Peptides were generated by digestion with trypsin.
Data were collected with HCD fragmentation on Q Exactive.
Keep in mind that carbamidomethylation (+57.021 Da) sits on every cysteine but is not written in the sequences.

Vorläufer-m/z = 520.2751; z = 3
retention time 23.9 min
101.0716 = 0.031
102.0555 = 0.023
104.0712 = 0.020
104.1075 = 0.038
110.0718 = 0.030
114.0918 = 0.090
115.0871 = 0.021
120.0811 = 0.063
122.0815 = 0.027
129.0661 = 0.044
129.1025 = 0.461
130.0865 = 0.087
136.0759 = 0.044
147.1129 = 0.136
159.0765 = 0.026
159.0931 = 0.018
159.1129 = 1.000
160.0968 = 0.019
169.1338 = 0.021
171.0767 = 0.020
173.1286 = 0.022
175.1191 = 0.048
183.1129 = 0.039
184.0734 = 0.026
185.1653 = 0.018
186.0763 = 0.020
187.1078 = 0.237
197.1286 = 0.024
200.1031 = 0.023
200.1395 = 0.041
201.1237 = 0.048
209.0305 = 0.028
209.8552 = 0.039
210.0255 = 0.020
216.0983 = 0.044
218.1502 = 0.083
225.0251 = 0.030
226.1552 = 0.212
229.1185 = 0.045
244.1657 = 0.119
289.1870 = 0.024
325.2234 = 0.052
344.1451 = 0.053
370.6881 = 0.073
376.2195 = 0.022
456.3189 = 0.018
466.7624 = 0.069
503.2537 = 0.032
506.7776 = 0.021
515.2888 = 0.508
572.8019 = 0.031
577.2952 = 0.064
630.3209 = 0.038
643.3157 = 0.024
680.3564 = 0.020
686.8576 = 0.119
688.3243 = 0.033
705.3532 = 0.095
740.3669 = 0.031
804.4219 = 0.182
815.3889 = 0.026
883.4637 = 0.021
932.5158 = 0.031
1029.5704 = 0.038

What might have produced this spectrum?
#1 SVLDDPKVQSNSAAK, high

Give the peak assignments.
101.0716	Q immonium
129.1025	y1-H2O
130.0865	y1-NH3
147.1129	y1
159.0765	int SA
159.1129	a2
187.1078	b2
200.1395	y2-H2O
201.1237	y2-NH3
216.0983	int QS
218.1502	y2
226.1552	int PK
229.1185	int LD
289.1870	y3
325.2234	int PKV
344.1451	int LDD
376.2195	y4
466.7624	y9(2+)
506.7776	y10-NH3(2+)
515.2888	y10(2+)
572.8019	y11(2+)
577.2952	y6
630.3209	y12(2+)
686.8576	y13(2+)
688.3243	y7-NH3
705.3532	y7
804.4219	y8
932.5158	y9
1029.5704	y10

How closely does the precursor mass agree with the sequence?
By calculation the m/z is 520.2739, which means an error of +2.3 ppm.

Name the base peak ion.
That peak, m/z 159.1129, is a2: the first 2 residues (SV), charge 1+, minus CO.